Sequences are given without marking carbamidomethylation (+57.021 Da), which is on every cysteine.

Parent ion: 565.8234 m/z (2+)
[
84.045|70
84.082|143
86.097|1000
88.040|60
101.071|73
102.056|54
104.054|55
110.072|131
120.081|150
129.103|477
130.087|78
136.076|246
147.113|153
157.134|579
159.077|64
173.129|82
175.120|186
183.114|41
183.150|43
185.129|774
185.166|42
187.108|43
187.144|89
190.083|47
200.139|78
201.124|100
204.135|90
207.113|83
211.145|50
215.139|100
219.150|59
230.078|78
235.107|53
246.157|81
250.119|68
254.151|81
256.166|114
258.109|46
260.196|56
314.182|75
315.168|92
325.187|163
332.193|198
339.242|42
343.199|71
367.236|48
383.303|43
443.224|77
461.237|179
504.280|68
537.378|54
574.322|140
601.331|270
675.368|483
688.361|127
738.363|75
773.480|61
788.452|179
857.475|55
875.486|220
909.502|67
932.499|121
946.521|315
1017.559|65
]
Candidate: LAASITLEQGK (prob. 99%)
Modifications: none | Formula: C49H87N13O17 | Theoretical neutral mass: 1129.6343 Da | Bonds covered: 10 of 10 | Protein match: methylmalonate-semialdehyde dehydrogenase (CoA acylating) (SMACR_04851, A0A8S8ZY10) | Protein positions: 170-180 | Protein's organism: Sordaria macrospora | Order taken from the database: none
Fragment assignments: 147.113: y1, 204.135: y2, 332.193: y3, 461.237: y4, 574.322: y5, 675.368: y6, 788.452: y7, 875.486: y8, 946.521: y9, 1017.559: y10, 185.129: b2, 256.166: b3, 343.199: b4, 129.103: y1-18, 130.087: y1-17, 187.108: y2-17, 314.182: y3-18, 315.168: y3-17, 443.224: y4-18, 857.475: y8-18, 325.187: b4-18, 909.502: b9-18, 157.134: a2, 159.077: int(AS), 173.129: int(SI-28), 183.114: int(SI-18), 187.144: int(IT-28), 201.124: int(SI), 215.139: int(IT), 258.109: int(EQ), 84.045: immonium E-18, 84.082: immonium K-17, 86.097: immonium L/I, 101.071: immonium Q, 102.056: immonium E

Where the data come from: Species sampled: Sordaria macrospora. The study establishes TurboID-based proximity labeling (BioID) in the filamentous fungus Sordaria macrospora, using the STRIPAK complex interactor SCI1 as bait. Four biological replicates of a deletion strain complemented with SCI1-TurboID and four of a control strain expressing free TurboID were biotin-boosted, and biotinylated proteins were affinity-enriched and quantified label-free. Conditions of this sample: material: mycelium; medium: Sordaria Westergaard's medium with 50 nM biotin and 40 mg/L arginine; time: 4 days growth; treatment: biotin boost 10 µM, 30 min; extract: biotin affinity purification (Strep-Tactin). Enzyme: trypsin. Which instrument? Q Exactive HF. Fragments with a clear isotope pattern were recalculated as singly charged ions.